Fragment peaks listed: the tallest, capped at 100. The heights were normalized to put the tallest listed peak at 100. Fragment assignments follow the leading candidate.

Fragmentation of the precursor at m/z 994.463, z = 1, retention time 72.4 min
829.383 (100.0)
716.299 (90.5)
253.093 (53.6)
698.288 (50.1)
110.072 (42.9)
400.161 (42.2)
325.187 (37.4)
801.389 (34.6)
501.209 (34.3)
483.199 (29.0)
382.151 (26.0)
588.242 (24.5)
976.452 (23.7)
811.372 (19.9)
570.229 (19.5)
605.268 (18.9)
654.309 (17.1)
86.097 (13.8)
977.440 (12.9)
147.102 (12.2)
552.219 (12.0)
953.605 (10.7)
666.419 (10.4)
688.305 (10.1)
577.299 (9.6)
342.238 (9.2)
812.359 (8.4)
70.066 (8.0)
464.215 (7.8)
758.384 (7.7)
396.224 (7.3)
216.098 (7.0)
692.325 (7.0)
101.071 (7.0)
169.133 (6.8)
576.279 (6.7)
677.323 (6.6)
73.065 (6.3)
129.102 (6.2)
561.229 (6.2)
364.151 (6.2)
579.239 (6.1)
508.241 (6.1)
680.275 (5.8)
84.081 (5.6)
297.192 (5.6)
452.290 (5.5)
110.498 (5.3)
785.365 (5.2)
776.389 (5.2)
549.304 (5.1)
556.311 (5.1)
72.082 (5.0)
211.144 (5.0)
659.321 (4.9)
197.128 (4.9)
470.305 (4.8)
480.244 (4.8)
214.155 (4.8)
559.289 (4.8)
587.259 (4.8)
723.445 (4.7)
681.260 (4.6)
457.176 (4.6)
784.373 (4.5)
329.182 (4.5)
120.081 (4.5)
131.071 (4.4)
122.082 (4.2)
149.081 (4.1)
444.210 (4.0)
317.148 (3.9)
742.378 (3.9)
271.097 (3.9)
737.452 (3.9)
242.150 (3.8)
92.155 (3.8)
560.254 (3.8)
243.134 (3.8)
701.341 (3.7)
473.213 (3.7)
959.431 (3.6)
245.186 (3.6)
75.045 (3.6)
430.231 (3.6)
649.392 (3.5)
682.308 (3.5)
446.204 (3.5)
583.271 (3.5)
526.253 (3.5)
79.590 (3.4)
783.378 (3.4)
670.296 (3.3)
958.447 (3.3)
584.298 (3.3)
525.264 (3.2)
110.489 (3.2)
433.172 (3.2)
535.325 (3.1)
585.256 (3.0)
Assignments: 742.378: y6, 253.093: b2 +HD, 400.161: b3 +F, 501.209: b4 +T, 588.242: b5 +S, 716.299: b6 +Q, 829.383: b7 +I, 577.299: y5-H2O, 483.199: b4-H2O, 570.229: b5-H2O, 698.288: b6-H2O, 811.372: b7-H2O, 812.359: b7-NH3, 473.213: a4, 688.305: a6, 801.389: a7, 976.452: precursor-H2O, 977.440: precursor-NH3, 214.155: int(QI-CO), 216.098: int(SQ), 242.150: int(QI), 317.148: int(TSQ), 329.182: int(SQI), 364.151: int(DFT), 430.231: int(TSQI), 464.215: int(FTSQ), 86.097: immonium L/I, 101.071: immonium Q, 110.072: immonium H, 120.081: immonium F
Top hit: HDFTSQIF [firm]
Molecular formula: C46H63N11O14 | Monoisotopic mass: 993.4556 Da | Intensity explained: 61% | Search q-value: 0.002

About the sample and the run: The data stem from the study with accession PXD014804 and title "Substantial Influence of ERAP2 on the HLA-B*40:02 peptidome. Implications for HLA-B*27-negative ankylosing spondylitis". Taxonomy: Homo sapiens. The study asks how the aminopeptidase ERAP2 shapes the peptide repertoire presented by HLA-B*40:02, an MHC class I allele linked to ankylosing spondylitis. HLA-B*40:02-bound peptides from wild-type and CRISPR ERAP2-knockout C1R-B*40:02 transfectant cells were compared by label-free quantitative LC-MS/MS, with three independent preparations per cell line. No protease was added before measurement. MS2 spectra: HCD, acquired on Q Exactive.